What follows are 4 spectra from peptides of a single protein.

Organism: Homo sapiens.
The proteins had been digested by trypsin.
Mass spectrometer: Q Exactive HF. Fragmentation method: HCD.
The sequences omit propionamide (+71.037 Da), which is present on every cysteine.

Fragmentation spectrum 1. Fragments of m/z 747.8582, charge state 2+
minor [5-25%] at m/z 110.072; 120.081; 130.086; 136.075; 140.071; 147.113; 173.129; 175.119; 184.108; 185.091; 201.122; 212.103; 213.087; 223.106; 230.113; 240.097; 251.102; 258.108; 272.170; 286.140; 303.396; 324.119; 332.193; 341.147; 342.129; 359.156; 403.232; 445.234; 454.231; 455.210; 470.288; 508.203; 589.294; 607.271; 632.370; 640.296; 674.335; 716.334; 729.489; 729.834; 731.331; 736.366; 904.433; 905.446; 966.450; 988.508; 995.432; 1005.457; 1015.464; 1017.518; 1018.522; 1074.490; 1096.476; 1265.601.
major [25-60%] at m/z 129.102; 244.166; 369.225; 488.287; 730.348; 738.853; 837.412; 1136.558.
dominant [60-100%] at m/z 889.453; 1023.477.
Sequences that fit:
* QTELGETFGEAGQK - 0.99
Fragment assignments: 120.081 [immonium F], 129.102 [y1-H2O], 130.086 [y1-NH3], 147.113 [y1], 212.103 [b2-H2O], 213.087 [b2-NH3], 230.113 [b2], 240.097 [int. GEA-H2O], 258.108 [int. GEA], 332.193 [y3], 341.147 [b3-H2O], 342.129 [b3-NH3], 359.156 [b3], 403.232 [y4], 454.231 [b4-H2O], 455.210 [b4-NH3], 589.294 [y6], 640.296 [b6-H2O], 736.366 [y7], 738.853 [p-H2O^2+], 837.412 [y8], 966.450 [y9], 1005.457 [y10-H2O], 1023.477 [y10], 1136.558 [y11], 1265.601 [y12]

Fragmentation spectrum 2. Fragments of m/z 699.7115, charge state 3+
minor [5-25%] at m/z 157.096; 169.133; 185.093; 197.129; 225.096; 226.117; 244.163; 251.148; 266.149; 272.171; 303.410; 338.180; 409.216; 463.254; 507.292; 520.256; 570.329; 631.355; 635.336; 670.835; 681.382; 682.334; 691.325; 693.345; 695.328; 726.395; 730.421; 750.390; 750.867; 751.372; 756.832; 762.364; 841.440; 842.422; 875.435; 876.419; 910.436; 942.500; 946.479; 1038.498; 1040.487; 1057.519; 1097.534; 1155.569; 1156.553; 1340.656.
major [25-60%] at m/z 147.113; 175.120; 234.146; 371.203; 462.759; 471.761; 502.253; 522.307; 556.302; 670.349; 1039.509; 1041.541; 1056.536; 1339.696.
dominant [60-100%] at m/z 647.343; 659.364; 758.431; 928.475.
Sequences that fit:
* ASLHLHVPSVQSDELLHSK - 0.99
Fragment assignments: 147.113 [y1], 157.096 [int. PS-CO], 169.133 [int. VP-CO], 185.093 [int. PS], 197.129 [int. VP], 234.146 [y2], 244.163 [a3], 251.148 [int. LH], 371.203 [y3], 409.216 [b4], 462.759 [b9-H2O^2+], 471.761 [b9^2+], 520.256 [y9-NH3^2+], 522.307 [b5], 659.364 [b6], 670.349 [y12^2+], 750.867 [b14^2+], 751.372 [b14^2+ isotope], 758.431 [b7], 841.440 [y7], 928.475 [y8], 1039.509 [y9-NH3], 1056.536 [y9], 1339.696 [y12]

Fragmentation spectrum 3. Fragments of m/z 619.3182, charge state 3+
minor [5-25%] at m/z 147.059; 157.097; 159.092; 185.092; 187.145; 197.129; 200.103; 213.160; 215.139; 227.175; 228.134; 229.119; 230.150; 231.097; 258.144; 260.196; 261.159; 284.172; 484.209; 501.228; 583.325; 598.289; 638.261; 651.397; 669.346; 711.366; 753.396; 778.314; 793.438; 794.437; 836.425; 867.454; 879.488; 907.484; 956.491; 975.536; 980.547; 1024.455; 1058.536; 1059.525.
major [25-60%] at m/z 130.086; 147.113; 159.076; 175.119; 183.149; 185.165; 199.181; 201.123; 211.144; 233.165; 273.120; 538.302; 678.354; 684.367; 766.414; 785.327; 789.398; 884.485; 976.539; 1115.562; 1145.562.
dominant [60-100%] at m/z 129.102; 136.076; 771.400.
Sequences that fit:
* TGNLDPLSCISTADLHK - 0.99
Fragment assignments: 129.102 [y1-H2O], 130.086 [y1-NH3], 147.113 [y1], 159.076 [b2], 273.120 [b3], 284.172 [y2], 484.209 [b5-NH3], 501.228 [b5], 583.325 [y5], 598.289 [b6], 669.346 [y12-H2O^2+], 678.354 [y12^2+], 684.367 [y6], 711.366 [b7], 753.396 [y7-H2O], 771.400 [y7], 867.454 [y8-NH3], 884.485 [y8], 1058.536 [y9], 1145.562 [y10]

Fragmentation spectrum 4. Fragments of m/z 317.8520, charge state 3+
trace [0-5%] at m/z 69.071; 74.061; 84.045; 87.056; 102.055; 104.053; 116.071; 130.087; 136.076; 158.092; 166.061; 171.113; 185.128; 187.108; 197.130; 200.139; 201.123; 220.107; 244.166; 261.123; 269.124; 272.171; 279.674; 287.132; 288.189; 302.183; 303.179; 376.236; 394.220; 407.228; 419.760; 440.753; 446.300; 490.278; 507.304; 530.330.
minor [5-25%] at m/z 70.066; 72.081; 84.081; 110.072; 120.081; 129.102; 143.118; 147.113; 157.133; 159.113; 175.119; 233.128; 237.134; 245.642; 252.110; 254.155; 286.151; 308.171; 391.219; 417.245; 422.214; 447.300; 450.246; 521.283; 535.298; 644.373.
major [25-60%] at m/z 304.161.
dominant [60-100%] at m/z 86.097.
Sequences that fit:
* AVHNLLER - 0.99
Fragment assignments: 72.081 [immonium V], 84.045 [immonium E-H2O], 86.097 [immonium L/I], 87.056 [immonium N], 102.055 [immonium E], 110.072 [immonium H], 143.118 [a2], 158.092 [y1-NH3], 171.113 [b2], 175.119 [y1], 237.134 [int. VH], 252.110 [int. HN], 286.151 [y2-H2O], 287.132 [y2-NH3], 304.161 [y2], 308.171 [b3], 391.219 [y6^2+], 394.220 [a4], 417.245 [y3], 422.214 [b4], 440.753 [y7^2+], 507.304 [a5], 530.330 [y4], 535.298 [b5], 644.373 [y5]

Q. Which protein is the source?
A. Mediator of RNA polymerase II transcription subunit 13 (MED13, Q9UHV7).